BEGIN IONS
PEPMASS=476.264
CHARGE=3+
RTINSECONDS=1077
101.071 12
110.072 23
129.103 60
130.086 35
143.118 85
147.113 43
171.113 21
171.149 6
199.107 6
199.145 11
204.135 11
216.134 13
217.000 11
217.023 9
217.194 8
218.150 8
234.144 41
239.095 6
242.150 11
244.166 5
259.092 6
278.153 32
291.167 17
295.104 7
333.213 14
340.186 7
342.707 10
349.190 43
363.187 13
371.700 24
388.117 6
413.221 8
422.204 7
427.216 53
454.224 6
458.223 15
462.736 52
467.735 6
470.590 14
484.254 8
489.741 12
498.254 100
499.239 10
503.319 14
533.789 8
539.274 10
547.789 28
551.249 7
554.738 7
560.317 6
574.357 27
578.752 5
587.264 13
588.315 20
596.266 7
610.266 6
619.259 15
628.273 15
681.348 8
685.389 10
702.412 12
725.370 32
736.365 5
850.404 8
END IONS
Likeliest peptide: SGVRSTHQAAVVSK
ID confidence: 99%
Modified residues: none
Theoretical neutral mass: 1425.7688 Da
Backbone bonds with an ion: 8 of 13
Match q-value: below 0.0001
Protein: Caldesmon 1 (Cald1, E9QA15)
Organism: Mus musculus
Residues whose order the peaks leave open: S1-T6
Identified fragments: 498.254 -> b10^2, 129.103 -> y1-18, 427.216 -> b8^2, 462.736 -> b9^2, 147.113 -> y1, 234.144 -> y2, 130.086 -> y1-17, 725.370 -> b7, 547.789 -> b11^2, 574.357 -> y6, 110.072 -> imm. H, 588.315 -> b6, 470.590 -> prec-17^3, 333.213 -> y3, 503.319 -> y5, 363.187 -> b7^2, 216.134 -> a3, 702.412 -> y7, 489.741 -> b10-17^2, 101.071 -> imm. Q, 242.150 -> internal AAV, 199.145 -> internal VV, 342.707 -> y7-18^2, 685.389 -> y7-17, 539.274 -> b11-17^2, 560.317 -> a6, 171.149 -> internal VV-28, 454.224 -> b9-17^2
Probably co-isolated: AVEEM(ox)NGKEMSGK, 3+, precursor 475.88. Ions: 171.113 -> b2, 204.135 -> y2, 291.167 -> y3, 422.204 -> y4, 551.249 -> y5, 736.365 -> y7, 850.404 -> y8

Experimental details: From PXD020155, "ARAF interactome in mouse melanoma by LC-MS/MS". The sample under study is from Mus musculus. Experimental condition: strain: NRAS-mutated mouse melanoma cells; material: cultured melanoma cells; medium: HAM F-12 with 10% fetal bovine serum; extract: anti-ARAF immunoprecipitation, on-bead tryptic digest. Peptides were produced with trypsin as the protease. Note that the data were acquired on Q Exactive HF-X with HCD fragmentation.